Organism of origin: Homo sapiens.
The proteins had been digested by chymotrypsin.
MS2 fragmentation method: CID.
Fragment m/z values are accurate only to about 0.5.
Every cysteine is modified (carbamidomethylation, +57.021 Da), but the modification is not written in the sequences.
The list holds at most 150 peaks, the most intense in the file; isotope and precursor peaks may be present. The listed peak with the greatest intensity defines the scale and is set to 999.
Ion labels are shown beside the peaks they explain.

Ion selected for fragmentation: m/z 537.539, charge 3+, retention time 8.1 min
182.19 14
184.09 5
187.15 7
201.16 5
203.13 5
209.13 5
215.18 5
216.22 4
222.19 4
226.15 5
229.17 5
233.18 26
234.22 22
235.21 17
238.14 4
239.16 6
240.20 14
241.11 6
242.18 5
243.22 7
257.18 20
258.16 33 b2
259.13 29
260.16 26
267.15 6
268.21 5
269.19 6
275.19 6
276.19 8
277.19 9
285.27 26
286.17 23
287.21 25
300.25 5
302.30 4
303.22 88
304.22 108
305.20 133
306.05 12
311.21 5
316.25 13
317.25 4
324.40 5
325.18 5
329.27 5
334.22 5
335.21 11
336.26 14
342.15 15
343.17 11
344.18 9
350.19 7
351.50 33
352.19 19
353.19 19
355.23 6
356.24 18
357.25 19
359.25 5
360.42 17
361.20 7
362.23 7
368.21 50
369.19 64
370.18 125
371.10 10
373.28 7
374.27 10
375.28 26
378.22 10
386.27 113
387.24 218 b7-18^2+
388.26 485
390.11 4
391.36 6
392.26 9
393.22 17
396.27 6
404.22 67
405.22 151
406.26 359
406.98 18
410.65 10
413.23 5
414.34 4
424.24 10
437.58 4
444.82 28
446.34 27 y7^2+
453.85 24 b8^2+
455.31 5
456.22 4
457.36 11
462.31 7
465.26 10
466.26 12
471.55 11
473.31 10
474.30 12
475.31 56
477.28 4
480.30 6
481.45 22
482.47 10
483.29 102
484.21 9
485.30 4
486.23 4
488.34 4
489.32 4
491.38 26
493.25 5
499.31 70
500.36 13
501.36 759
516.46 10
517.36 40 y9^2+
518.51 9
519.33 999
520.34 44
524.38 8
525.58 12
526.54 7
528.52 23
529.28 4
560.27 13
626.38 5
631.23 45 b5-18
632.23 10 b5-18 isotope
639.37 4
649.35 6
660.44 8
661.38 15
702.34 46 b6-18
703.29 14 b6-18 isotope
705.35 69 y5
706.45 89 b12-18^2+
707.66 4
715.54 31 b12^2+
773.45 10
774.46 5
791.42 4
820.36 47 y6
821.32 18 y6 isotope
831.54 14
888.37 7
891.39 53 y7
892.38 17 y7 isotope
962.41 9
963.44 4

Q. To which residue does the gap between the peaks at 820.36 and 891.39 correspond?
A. With a residue mass of 71.04, alanine (A) matches the gap of 71.03.

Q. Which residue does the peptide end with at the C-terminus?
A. Tyrosine (Y)

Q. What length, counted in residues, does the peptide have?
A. Residue count: 13.

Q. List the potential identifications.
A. EKCCAAADPHECY (prob. 0.99)